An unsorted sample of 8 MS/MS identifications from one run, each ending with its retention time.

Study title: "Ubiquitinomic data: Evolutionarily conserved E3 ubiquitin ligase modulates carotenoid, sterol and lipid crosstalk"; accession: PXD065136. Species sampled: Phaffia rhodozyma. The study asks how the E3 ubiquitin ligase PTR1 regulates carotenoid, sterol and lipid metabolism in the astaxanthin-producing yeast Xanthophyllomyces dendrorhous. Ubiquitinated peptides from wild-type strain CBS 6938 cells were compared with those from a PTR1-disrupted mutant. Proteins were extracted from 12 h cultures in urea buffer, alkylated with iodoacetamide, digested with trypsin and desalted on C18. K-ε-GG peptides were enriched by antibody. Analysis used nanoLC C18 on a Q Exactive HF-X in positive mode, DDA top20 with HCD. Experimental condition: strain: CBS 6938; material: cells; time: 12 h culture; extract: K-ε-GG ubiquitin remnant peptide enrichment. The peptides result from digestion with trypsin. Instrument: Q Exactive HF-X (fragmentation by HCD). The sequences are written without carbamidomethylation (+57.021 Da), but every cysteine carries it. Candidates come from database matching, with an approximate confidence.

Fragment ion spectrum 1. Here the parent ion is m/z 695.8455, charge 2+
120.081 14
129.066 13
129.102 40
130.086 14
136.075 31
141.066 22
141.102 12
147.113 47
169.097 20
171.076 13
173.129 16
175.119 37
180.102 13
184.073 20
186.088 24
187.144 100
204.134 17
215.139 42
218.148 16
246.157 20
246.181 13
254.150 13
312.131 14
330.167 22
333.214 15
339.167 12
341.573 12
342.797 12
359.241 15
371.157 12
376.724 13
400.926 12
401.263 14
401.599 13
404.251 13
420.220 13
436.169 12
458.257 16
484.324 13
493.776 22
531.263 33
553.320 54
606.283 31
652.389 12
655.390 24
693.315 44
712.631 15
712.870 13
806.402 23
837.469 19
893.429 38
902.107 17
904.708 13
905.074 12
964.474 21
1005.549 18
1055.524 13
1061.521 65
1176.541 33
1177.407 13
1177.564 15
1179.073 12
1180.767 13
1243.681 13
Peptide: TIDPASLSGETSGR (confidence 0.99)
Explained peaks:
187.14 a(2)
1061.52 y(11)
693.32 y(7)
215.14 b(2)
893.43 y(9)
175.12 y(1)
531.26 y(11)++
1176.54 y(12)
606.28 y(6)
806.40 y(8)
330.17 b(3)
964.47 y(10)
420.22 y(4)
371.16 int DPAS
tR = 50.8 min

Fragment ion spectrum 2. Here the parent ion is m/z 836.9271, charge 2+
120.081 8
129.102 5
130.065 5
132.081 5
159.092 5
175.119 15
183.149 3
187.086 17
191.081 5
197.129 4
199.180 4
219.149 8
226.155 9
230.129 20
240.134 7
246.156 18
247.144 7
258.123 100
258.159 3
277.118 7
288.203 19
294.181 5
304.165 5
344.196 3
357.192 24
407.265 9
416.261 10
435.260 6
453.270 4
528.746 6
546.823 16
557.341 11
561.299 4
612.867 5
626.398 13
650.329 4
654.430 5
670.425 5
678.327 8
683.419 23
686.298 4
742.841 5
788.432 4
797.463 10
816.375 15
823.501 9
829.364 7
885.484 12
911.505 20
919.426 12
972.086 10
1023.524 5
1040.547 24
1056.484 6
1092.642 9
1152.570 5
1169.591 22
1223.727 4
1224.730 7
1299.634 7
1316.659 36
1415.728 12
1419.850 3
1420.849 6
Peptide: AWVFEENNGPLQLR (confidence 0.99)
Explained peaks:
258.12 b(2)
1316.66 y(11)
357.19 b(3)
1040.55 y(9)
683.42 y(6)
1169.59 y(10)
911.51 y(8)
230.13 a(2)
288.20 y(2)
175.12 y(1)
626.40 y(5)
1415.73 y(12)
797.46 y(7)
416.26 y(3)
219.15 int VF-CO
120.08 F immonium
277.12 int FE
247.14 int VF
1299.63 y(11)-NH3
159.09 W immonium
1023.52 y(9)-NH3
1152.57 y(10)-NH3
Further peaks fit a co-eluting peptide: EPIIIPSIPKPVPGWTKPIVIGR, charge 3, m/z 836.51; its peaks: b(4) 453.27, y(6) 654.43, y(11) 1223.73, y(13) 1419.85
tR = 86.0 min

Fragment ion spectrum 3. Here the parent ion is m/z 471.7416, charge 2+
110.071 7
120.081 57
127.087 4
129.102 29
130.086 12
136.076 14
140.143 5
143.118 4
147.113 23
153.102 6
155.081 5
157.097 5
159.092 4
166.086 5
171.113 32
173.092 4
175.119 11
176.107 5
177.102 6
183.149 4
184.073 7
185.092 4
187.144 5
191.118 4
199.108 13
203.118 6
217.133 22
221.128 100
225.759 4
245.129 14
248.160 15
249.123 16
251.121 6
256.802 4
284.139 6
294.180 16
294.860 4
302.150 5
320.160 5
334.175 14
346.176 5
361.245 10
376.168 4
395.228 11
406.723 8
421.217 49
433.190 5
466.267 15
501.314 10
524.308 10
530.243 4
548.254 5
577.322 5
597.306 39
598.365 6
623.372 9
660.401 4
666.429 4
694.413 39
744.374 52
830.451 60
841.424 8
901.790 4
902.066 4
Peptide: TPFMATFK (confidence 0.99)
Explained peaks:
120.08 F immonium
744.37 y(6)
421.22 y(7)++
597.31 y(5)
171.11 a(2)
129.10 y(1)-H2O
147.11 y(1)
294.18 y(2)
466.27 y(4)
199.11 b(2)
130.09 y(1)-NH3
395.23 y(3)
841.42 y(7)
346.18 b(3)
548.25 b(5)
376.17 int PFM
530.24 b(5)-H2O
Further peaks fit a co-eluting peptide: TFAVYLTK, charge 2, m/z 471.77; its peaks: y(2) 248.16, b(2) 249.12, b(3) 320.16, y(3) 361.25, y(4) 524.31, y(5) 623.37, y(6) 694.41
tR = 65.3 min

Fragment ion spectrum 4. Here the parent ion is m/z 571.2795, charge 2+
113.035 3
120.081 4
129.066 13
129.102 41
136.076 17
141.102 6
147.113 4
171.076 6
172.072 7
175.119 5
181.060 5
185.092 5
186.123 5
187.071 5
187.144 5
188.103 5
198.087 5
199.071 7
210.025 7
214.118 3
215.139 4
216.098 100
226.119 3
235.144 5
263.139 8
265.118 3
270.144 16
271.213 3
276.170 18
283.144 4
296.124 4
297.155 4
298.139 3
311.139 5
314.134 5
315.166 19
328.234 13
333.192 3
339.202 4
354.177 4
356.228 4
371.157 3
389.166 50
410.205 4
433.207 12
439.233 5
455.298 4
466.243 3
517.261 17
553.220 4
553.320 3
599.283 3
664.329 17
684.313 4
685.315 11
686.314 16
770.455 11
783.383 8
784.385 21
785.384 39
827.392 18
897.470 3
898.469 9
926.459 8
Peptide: TNVYFKPSEG (confidence 0.99)
Explained peaks:
216.10 b(2)
389.17 y(4)
315.17 b(3)
276.17 int FK
827.39 y(7)
664.33 y(6)
517.26 y(5)
136.08 Y immonium
926.46 y(8)
263.14 int VY
199.07 b(2)-NH3
439.23 int YFK
186.12 int NV-CO
188.10 a(2)
198.09 b(2)-H2O
235.14 int VY-CO
185.09 int PS
311.14 int YF
187.07 y(2)-H2O
314.13 int PSE
120.08 F immonium
283.14 int YF-CO
297.16 b(3)-H2O
410.21 int VYF
296.12 int PSE-H2O
371.16 y(4)-H2O
298.14 b(3)-NH3
214.12 int NV
tR = 40.6 min

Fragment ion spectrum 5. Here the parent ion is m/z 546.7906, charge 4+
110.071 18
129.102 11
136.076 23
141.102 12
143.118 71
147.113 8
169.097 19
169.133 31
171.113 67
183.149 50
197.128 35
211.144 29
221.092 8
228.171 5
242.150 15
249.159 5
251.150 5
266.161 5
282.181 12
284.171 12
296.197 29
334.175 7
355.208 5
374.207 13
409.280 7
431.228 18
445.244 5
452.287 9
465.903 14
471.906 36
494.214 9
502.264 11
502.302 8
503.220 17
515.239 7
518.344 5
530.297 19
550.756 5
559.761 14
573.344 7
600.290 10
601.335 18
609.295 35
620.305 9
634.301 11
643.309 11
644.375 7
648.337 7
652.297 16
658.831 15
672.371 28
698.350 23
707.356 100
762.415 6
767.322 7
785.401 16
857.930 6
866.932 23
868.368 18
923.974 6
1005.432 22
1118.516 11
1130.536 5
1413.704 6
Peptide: AVAPLYGVPVVLHTDHCAHK (confidence 0.99)
Explained peaks:
707.36 y(12)++
143.12 a(2)
171.11 b(2)
183.15 int PL-CO
471.91 y(12)+++
197.13 int VP
609.30 y(10)++
169.13 int VP-CO
211.14 int PL
296.20 int VPV
672.37 b(7)
136.08 Y immonium
866.93 y(15)++
698.35 y(12)-H2O++
1005.43 y(8)
530.30 int PLYGV
169.10 int AP
110.07 H immonium
431.23 int PLYG
868.37 y(7)
503.22 y(8)++
652.30 y(5)
785.40 y(14)++
658.83 y(11)++
242.15 b(3)
559.76 y(9)++
374.21 int PLY
141.10 int AP-CO
284.17 y(2)
282.18 int APL
129.10 y(1)-H2O
1118.52 y(9)
600.29 y(10)-H2O++
494.21 y(8)-H2O++
452.29 b(5)
147.11 y(1)
221.09 int YG
409.28 int PVVL
767.32 y(6)
515.24 y(4)
648.34 y(17)+++
334.18 int LYG
644.38 a(7)
1413.70 y(12)
857.93 y(15)-H2O++
550.76 y(9)-H2O++
251.15 int LH
445.24 int APLY
266.16 y(2)-H2O
355.21 y(3)
tR = 66.8 min

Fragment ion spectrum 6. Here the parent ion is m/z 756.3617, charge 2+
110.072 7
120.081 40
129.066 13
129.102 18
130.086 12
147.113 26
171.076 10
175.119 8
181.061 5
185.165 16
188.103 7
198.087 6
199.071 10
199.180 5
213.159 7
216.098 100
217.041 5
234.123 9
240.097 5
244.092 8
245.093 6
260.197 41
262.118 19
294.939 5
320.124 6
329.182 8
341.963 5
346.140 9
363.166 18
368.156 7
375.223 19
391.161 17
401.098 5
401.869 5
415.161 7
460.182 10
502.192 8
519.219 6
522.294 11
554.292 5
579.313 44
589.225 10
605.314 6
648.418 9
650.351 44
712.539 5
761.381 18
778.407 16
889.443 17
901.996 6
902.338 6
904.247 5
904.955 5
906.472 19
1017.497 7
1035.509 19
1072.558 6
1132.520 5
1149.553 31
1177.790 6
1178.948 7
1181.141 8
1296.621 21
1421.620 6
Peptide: TNFNEQQAGFDLK (confidence 0.99)
Explained peaks:
216.10 b(2)
650.35 y(6)
579.31 y(5)
260.20 y(2)
120.08 F immonium
1149.55 y(10)
147.11 y(1)
1296.62 y(11)
1035.51 y(9)
906.47 y(8)
375.22 y(3)
262.12 int NF
129.10 y(1)-H2O
761.38 y(7)-NH3
363.17 b(3)
889.44 y(8)-NH3
391.16 int FNE
778.41 y(7)
129.07 int AG
130.09 y(1)-NH3
522.29 y(4)
199.07 b(2)-NH3
460.18 b(4)-NH3
589.23 b(5)-NH3
234.12 int NF-CO
346.14 b(3)-NH3
244.09 int NE
188.10 a(2)
1017.50 y(9)-H2O
519.22 int FNEQ
320.12 int GFD
198.09 b(2)-H2O
1132.52 y(10)-NH3
tR = 62.0 min

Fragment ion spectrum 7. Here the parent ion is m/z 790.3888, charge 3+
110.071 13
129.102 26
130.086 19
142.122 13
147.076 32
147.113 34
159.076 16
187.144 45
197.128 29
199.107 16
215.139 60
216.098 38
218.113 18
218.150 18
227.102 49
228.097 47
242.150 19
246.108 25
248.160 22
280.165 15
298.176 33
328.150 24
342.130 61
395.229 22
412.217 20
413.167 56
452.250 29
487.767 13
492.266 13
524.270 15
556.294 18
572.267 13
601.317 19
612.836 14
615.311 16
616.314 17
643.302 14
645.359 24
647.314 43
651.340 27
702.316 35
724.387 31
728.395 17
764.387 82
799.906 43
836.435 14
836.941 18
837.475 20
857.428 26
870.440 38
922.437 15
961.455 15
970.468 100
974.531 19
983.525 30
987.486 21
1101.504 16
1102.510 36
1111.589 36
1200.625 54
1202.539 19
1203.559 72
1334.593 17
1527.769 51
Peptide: LTTNPEDAPETPEHISIEFTK (confidence 0.99)
Explained peaks:
970.47 y(17)++
764.39 y(13)++
342.13 int PED
215.14 b(2)
413.17 int PEDA
1200.63 y(10)
1527.77 y(13)
227.10 int PE
187.14 a(2)
799.91 y(14)++
216.10 int TN
147.11 y(1)
298.18 b(3)-H2O
724.39 y(6)
197.13 b(2)-H2O
651.34 y(11)++
129.10 y(1)-H2O
328.15 int PET
395.23 y(3)
248.16 y(2)
412.22 b(4)-H2O
837.48 y(7)
130.09 y(1)-NH3
974.53 y(8)
199.11 int TP
961.46 y(17)-H2O++
524.27 y(4)
487.77 y(8)++
110.07 H immonium
Further peaks fit a co-eluting peptide: ASSMTDEELYSFAK, charge 2, m/z 789.85; its peaks: b(2) 159.08, y(2) 218.15, b(3) 246.11, y(4) 452.25, y(5) 615.31, y(6) 728.40, y(9) 1101.50
tR = 77.6 min

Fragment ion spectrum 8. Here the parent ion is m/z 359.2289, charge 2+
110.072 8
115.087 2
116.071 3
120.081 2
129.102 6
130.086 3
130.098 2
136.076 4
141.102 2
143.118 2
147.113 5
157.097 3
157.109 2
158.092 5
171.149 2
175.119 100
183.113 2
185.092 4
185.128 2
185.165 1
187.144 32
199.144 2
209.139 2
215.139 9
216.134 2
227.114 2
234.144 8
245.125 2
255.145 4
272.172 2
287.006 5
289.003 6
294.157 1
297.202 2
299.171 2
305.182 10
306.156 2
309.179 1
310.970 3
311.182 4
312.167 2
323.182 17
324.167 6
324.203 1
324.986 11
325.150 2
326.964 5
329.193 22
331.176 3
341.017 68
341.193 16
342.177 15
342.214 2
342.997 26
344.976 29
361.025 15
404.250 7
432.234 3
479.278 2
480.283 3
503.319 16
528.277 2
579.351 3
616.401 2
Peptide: TLVVASK (confidence 0.99)
Explained peaks:
187.14 a(2)
503.32 y(5)
305.18 y(3)
215.14 b(2)
234.14 y(2)
404.25 y(4)
129.10 y(1)-H2O
147.11 y(1)
130.09 y(1)-NH3
616.40 y(6)
216.13 y(2)-H2O
tR = 17.0 min